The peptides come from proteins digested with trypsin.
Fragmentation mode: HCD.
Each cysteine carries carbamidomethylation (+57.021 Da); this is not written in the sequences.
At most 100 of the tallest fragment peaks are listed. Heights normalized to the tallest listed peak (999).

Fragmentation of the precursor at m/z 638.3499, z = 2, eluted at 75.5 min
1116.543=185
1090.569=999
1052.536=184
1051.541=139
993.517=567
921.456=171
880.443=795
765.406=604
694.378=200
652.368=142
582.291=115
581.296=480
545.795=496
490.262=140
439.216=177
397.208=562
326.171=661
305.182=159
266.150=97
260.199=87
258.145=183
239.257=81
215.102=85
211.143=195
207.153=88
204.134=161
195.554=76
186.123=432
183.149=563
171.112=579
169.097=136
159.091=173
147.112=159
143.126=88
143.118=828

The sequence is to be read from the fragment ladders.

The uncharged mass of the precursor at m/z 638.3499 (2+) is 1274.685 Da.

y ladder as read from the C-terminus, with water plus a proton (19.018) as the base:
y1 147.112: +128.094 = K
y3 439.216: +292.104 = possibly E + Y (order not shown)
y5 581.296: +142.080 = a mass that would fit A + A
y6 694.378: +113.082 = L/I
y7 765.406: +71.028 = A
y8 880.443: +115.037 = D
y9 993.517: +113.074 = L/I
y10 1090.569: +97.052 = P
Difference between MH+ and the last y ion: 185.12 = possibly G + K (order not shown)

Sequence with mass gaps: <185.12>PLDAL<142.080><292.104>K. L stands for leucine or isoleucine, which have the same mass.

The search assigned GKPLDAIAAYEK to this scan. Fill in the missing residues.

185.12: GK, 185.116 by calculation
142.080: AA, 142.074 by calculation
292.104: YE, 292.106 by calculation
Calculated mass 1274.687 Da; observed 1274.685 Da.

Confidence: near certain
Matched peaks:
y10 1090.569
y8 880.443
PLD internal 326.171
y7 765.406
y9 993.517
PL-CO internal 183.149
PLDA internal 397.208
y10++ 545.795
y5 581.296
b2 186.123
y6 694.378
PL internal 211.143
y2-H2O 258.145
y3 439.216
y1 147.112
b2-NH3 169.097
b3-NH3 266.150